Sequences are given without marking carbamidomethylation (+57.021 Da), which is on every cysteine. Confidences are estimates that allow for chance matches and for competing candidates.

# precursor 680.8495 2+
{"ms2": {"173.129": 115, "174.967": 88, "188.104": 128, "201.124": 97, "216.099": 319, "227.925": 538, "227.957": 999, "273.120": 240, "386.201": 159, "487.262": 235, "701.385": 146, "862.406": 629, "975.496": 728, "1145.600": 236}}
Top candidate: no peptide assigned

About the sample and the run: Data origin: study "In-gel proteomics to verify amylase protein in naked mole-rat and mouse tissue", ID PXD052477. The study covers Mus musculus and Heterocephalus glaber. Conditions of this sample: extract: in-gel tryptic digest. Digestion: trypsin. Instrument = Orbitrap Exploris 480; fragmentation = HCD.